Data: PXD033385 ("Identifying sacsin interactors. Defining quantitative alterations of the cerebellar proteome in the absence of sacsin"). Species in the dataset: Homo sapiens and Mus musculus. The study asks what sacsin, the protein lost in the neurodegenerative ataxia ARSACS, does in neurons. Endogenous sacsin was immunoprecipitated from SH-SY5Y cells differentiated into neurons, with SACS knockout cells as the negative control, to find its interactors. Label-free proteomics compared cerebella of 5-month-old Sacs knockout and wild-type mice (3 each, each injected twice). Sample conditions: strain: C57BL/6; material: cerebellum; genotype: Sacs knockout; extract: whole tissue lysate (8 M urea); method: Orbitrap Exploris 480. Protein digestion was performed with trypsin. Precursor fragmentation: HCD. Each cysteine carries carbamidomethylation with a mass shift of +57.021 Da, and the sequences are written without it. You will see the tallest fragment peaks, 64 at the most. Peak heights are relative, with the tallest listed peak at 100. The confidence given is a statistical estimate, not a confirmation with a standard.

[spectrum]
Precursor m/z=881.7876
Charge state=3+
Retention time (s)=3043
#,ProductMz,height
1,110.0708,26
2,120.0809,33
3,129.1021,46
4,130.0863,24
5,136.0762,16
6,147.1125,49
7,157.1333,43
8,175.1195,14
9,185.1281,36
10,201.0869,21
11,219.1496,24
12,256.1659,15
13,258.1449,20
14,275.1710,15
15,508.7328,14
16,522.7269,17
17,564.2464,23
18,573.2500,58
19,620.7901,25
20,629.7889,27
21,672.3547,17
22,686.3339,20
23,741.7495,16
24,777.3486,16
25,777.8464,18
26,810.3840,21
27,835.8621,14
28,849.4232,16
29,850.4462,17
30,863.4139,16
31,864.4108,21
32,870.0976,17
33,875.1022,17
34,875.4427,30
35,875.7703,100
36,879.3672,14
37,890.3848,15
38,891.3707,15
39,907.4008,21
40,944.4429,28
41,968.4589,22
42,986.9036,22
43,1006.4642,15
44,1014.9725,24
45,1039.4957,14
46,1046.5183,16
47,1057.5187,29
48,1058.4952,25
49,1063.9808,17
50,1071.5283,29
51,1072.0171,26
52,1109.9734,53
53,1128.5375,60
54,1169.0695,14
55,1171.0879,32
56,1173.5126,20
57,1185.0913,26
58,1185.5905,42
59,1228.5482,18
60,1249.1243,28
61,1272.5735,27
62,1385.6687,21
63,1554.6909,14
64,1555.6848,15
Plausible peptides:
* QRTSEVQDLQDEVQRESINLQK - 0.90
Monoisotopic mass: 2642.3260 Da; Error: +5.7 ppm; Share of listed intensity explained: 38%; Species: Mus musculus; Observed mass: 2642.341 Da; Order not shown by the fragments: Q1-D8, E12-S17
Annotated peaks:
| m/z | ion |
|---|---|
| 147.1125 | y1 |
| 275.1710 | y2 |
| 672.3547 | y11(2+) |
| 850.4462 | y14(2+) |
| 944.4429 | b8 |
| 1057.5187 | b9 |
| 1185.5905 | b10 |
| 1014.9725 | b17(2+) |
| 1071.5283 | b18(2+) |
| 1128.5375 | b19(2+) |
| 1185.0913 | b20(2+) |
| 1249.1243 | b21(2+) |
| 129.1021 | y1-18 |
| 130.0863 | y1-17 |
| 258.1449 | y2-17 |
| 1171.0879 | y20-18(2+) |
| 1006.4642 | b17-17(2+) |
| 875.7703 | parent-18(3+) |